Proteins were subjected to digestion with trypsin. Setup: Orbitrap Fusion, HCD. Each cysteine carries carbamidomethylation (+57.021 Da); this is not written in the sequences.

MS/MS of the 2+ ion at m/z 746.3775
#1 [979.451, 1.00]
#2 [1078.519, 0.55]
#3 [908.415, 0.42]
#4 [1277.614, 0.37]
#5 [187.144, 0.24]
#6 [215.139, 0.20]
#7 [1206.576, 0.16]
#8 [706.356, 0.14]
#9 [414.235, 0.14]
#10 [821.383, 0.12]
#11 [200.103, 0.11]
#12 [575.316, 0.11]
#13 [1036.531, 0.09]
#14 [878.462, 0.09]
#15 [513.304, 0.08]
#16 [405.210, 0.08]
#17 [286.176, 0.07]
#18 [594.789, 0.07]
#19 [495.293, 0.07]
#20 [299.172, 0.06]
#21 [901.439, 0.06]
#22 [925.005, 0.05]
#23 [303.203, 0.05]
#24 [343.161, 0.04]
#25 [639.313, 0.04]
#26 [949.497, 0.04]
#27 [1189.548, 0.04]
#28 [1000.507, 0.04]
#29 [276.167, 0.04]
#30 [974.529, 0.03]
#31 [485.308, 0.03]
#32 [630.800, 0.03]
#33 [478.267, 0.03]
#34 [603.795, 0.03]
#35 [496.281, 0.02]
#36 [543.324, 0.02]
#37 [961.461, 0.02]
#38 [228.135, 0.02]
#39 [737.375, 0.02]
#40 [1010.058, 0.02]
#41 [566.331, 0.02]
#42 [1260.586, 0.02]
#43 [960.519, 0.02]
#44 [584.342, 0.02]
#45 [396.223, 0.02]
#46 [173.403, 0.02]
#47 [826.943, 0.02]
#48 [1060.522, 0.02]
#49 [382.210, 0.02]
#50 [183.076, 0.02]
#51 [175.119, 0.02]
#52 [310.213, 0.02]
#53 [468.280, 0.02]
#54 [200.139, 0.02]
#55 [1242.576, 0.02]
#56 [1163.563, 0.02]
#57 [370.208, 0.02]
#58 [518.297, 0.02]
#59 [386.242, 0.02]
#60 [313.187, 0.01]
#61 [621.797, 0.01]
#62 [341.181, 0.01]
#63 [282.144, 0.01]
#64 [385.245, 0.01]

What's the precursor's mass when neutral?
1490.740 Da = 2 × (m/z − 1.00728).

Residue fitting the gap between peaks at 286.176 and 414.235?
The residue matching the gap of 128.059 is glutamine (Q), residue mass 128.059.

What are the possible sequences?
TIAQVASDMGIETR, confident, 99%

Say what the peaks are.
175.119: y1, 187.144: a2, 200.103: internal-AQ, 200.139: internal-QV-CO, 215.139: b2, 228.135: internal-QV, 276.167: y2, 286.176: b3, 299.172: internal-AQV, 313.187: internal-IAQ, 370.208: internal-AQVA, 386.242: a4, 396.223: b4-H2O, 405.210: y3, 414.235: b4, 485.308: a5, 495.293: b5-H2O, 496.281: b5-NH3, 513.304: b5, 518.297: y4, 566.331: b6-H2O, 575.316: y5, 584.342: b6, 594.789: y11-H2O 2+, 603.795: y11 2+, 630.800: y12-NH3 2+, 639.313: y12 2+, 706.356: y6, 737.375: precursor-H2O 2+, 821.383: y7, 908.415: y8, 979.451: y9, 1078.519: y10, 1189.548: y11-NH3, 1206.576: y11, 1260.586: y12-NH3, 1277.614: y12

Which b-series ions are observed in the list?
b2, b3, b4, b5 and b6.

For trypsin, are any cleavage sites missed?
No missed cleavages.